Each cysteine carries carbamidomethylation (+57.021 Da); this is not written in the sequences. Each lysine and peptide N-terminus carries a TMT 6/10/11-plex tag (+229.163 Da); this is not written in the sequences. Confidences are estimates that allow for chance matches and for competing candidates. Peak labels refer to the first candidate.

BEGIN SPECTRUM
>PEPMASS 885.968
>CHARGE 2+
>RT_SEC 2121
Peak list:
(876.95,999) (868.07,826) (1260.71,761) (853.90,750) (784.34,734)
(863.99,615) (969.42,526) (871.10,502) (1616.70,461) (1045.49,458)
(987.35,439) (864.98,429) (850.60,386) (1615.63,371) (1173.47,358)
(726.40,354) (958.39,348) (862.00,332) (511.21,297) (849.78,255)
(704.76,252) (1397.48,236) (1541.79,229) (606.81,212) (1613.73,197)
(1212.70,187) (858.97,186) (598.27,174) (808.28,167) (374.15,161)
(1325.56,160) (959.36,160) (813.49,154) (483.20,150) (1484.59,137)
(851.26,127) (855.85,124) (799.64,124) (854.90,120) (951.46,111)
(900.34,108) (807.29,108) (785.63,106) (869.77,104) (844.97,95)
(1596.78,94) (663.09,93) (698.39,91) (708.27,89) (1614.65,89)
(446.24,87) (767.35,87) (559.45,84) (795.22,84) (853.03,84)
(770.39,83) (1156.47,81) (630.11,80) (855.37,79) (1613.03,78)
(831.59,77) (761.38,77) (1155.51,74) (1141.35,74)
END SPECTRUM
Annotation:
374.15: b2+
446.24: y4+
483.20: a3+
511.21: b3+
598.27: b4+
606.81: b11++
708.27: b5-H2O+
726.40: b5+
761.38: b14-H2O++
767.35: y8-NH3+
770.39: b14++
784.34: y8+
795.22: b6-H2O+
876.95: p-H2O++
900.34: b7+
958.39: y10+
959.36: y10+ 13C
969.42: b8-H2O+
987.35: b8+
1045.49: y11+
1141.35: b10+
1155.51: y12-H2O+
1156.47: y12-NH3+
1173.47: y12+
1260.71: y13+
1325.56: b12+
1397.48: y14+
1484.59: y15+
1596.78: b15+
Call: GSHSQSSSPGALTLGR, probability 0.99
Explained intensity: 49%; Species: Mus musculus; Observed mass: 1769.921 Da

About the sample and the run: Taxon: Mus musculus. Hippocampus lysis, trypsin digestion, TMT 10-plex labelling, pooling, C18 cleanup, sequential TiO2/Fe-NTA phosphoenrichment (flow-through for total proteome), high-pH reversed-phase fractionation; DDA on Orbitrap Eclipse with HCD MS2 or SPS MS3. Experimental condition: strain: C57BL/6J background; material: hippocampus; time: postnatal day 20; extract: total proteome (phospho-enrichment flow-through), high-pH reversed-phase fraction; tmt mix: 5 control and 5 Ndr1/2 double knockout hippocampi; fraction: high-pH fraction 4. Cleaved with trypsin. Instrument: Orbitrap Eclipse; fragmentation: CID. Expect fragment mass errors of up to 0.5 m/z.